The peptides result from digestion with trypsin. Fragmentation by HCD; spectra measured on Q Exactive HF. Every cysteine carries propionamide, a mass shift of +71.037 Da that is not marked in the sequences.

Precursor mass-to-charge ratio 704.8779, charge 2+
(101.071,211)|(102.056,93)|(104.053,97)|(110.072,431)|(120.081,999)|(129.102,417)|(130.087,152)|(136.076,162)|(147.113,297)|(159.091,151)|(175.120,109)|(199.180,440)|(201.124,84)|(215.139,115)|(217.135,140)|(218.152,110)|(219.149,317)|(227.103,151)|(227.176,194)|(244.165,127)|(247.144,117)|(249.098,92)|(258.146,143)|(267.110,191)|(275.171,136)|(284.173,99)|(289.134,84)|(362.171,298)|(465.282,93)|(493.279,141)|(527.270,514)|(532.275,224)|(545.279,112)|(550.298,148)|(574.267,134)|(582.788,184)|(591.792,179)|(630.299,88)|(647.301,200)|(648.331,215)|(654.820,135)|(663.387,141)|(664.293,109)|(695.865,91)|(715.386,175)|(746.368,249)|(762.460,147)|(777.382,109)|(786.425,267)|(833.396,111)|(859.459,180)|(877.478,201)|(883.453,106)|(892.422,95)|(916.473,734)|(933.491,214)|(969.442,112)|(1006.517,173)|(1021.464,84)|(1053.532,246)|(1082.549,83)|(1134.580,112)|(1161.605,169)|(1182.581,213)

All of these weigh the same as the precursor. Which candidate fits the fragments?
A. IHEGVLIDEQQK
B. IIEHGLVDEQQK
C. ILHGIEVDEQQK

Chosen: B (IIEHGLVDEQQK).

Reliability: 0.99
Ions assigned:
101.071  imm(Q)
102.056  imm(E)
110.072  imm(H)
129.102  y1-H2O
130.087  y1-NH3
147.113  y1
199.180  a2
227.176  b2
249.098  EH-H2O internal
258.146  y2-NH3
267.110  EH internal
275.171  y2
465.282  a4
493.279  b4
527.270  y9++
532.275  y4
550.298  b5
582.788  y10-H2O++
591.792  y10++
647.301  y5
648.331  y11++
663.387  b6
695.865  p-H2O++
746.368  y6
859.459  y7
877.478  b8
916.473  y8
1006.517  b9
1053.532  y9
1134.580  b10
1182.581  y10